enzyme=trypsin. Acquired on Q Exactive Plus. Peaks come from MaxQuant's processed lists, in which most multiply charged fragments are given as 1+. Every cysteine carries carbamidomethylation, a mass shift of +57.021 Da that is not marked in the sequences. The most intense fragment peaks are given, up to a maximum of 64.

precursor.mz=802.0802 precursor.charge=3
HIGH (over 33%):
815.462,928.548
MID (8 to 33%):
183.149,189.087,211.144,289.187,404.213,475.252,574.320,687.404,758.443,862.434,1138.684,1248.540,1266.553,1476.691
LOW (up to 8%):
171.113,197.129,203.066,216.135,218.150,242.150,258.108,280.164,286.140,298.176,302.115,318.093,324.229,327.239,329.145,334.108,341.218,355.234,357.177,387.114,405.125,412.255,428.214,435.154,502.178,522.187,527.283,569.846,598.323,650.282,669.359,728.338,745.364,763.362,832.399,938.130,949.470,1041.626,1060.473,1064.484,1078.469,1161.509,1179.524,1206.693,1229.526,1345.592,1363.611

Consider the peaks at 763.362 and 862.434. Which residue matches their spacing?
The two peaks differ by 99.072; this matches valine (V), residue mass 99.068.

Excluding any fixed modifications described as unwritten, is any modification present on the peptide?
No, none.

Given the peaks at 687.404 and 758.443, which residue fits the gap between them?
Gap 71.039: alanine (A), residue mass 71.037.

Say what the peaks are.
171.11 (int. LG) | 183.15 (int. PL-CO) | 189.09 (b2) | 203.07 (int. DS) | 211.14 (int. PL) | 216.14 (int. SK) | 218.15 (y2) | 242.15 (int. LGA) | 258.11 (int. ADA) | 280.16 (int. SPL-H2O) | 286.14 (int. VAD) | 289.19 (y3) | 298.18 (int. SPL) | 302.12 (b3-H2O) | 318.09 (int. SDD) | 324.23 (int. PLL) | 329.15 (int. ADAA) | 334.11 (int. SMD) | 341.22 (int. GAIV) | 355.23 (int. LLGA) | 357.18 (int. VADA) | 404.21 (y4) | 405.13 (int. SDDS) | 435.15 (b4) | 475.25 (y5) | 522.19 (b5) | 569.85 (y12++) | 574.32 (y6) | 650.28 (b6) | 687.40 (y7) | 758.44 (y8) | 763.36 (b7) | 815.46 (y9) | 862.43 (b8) | 928.55 (y10) | 949.47 (b9) | 1041.63 (y11) | 1064.48 (b10) | 1138.68 (y12) | 1161.51 (b11-H2O) | 1179.52 (b11) | 1248.54 (b12-H2O) | 1266.55 (b12) | 1345.59 (b13-H2O) | 1363.61 (b13) | 1476.69 (b14)

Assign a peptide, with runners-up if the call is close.
TSMDSKLVSDDSPLLGAIVADAAK
Estimated confidence: 0.99

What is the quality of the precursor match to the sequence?
The theoretical m/z is 802.0807, which gives an error of -0.6 ppm.

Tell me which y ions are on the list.
y2, y3, y4, y5, y6, y7, y8, y9, y10, y11 and y12.